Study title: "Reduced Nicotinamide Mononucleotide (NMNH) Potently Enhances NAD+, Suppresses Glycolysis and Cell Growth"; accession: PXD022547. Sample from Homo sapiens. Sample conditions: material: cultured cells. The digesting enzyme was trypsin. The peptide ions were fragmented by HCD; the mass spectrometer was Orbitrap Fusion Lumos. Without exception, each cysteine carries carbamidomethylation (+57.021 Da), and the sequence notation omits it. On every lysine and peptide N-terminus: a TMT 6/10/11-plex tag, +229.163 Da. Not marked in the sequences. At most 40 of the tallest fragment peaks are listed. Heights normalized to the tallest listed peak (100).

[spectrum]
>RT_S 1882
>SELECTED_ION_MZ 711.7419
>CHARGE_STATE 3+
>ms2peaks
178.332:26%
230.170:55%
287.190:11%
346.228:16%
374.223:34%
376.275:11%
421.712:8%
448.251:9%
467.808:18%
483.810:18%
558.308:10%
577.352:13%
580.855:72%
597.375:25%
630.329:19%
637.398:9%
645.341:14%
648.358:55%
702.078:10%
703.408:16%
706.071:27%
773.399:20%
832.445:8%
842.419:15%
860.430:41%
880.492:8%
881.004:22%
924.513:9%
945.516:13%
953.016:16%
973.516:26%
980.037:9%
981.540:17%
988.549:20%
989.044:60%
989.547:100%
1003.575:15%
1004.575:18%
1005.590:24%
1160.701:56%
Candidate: GSPSSQSIPEKNSK
Est. probability: 99%
Mods: only the fixed ones | Formula: C83[13C]12H160N21[15N]3O30 | Calculated mass: 2132.2046 Da | Precursor error: -0.3 ppm | Intensity explained: 48% | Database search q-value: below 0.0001 | From protein: Kinesin-like protein KIF13A (KIF13A, Q9H1H9) | Species: Homo sapiens | Observed mass: 2132.204 Da | Residues the ladder does not order: P3-S4, P9-E10, N12-S13
Ion assignments: {"376.275": "y1", "577.352": "y3", "467.808": "y4^2", "1160.701": "y6", "580.855": "y6^2", "637.398": "y7^2", "287.190": "b1", "374.223": "b2", "558.308": "b4", "645.341": "b5", "773.399": "b6", "860.430": "b7", "973.516": "b8", "842.419": "b7-H2O", "346.228": "a2", "945.516": "a8", "706.071": "p-NH3^3", "230.170": "tag ion"}